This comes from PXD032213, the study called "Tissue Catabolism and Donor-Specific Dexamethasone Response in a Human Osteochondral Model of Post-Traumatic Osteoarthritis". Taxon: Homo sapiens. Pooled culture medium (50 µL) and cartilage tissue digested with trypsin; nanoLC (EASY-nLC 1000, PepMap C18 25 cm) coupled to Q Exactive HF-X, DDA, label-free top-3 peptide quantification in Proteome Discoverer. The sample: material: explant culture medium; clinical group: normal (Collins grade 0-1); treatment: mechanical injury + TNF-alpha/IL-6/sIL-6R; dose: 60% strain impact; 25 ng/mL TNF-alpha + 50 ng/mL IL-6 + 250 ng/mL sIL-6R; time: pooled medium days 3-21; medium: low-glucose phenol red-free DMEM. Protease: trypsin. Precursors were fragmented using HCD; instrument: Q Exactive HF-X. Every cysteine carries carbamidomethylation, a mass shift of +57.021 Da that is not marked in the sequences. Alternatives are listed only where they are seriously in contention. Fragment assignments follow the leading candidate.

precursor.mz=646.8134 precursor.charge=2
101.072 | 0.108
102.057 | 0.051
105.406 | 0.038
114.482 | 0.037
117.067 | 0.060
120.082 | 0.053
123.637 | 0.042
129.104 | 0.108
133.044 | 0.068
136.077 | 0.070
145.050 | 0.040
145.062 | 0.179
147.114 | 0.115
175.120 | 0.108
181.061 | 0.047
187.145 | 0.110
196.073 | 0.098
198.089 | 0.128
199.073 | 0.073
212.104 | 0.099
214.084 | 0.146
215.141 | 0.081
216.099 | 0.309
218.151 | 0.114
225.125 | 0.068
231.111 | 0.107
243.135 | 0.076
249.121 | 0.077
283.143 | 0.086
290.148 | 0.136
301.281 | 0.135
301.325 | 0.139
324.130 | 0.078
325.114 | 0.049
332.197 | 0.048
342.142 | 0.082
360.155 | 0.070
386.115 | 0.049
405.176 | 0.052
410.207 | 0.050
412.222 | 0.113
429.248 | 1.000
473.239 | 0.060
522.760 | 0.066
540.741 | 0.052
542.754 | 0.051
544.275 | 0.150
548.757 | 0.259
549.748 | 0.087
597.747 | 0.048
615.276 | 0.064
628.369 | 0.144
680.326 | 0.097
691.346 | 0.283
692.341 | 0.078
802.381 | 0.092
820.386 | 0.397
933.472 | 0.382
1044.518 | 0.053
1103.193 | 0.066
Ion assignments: 101.07: Q immonium | 102.06: E immonium | 117.07: a2+ | 120.08: F immonium | 129.10: y1-H2O+ | 145.06: b2+ | 147.11: y1+ | 198.09: SQ-H2O internal | 212.10: PN internal | 214.08: b3-H2O+ | 215.14: LE-CO internal | 216.10: SQ internal | 218.15: y2+ | 225.13: LE-H2O internal | 243.14: LE internal | 283.14: PNA internal | 332.20: y3+ | 342.14: b4-H2O+ | 360.16: b4+ | 412.22: y4-NH3+ | 429.25: y4+ | 473.24: b5+ | 522.76: y9-NH3++ | 544.28: y5+ | 691.35: y6+ | 802.38: y7-H2O+ | 820.39: y7+ | 933.47: y8+ | 1044.52: y9-NH3+
Interpretation: GSSQLEFDPNAK [confident, 99%]
Modified residues: none
Calculated monoisotopic mass: 1291.6044 Da
Share of listed intensity explained: 64%
Cleavages seen: 9 of 11
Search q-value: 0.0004
Protein: Stromelysin-1 (MMP3, P08254)
Position in protein: 452-463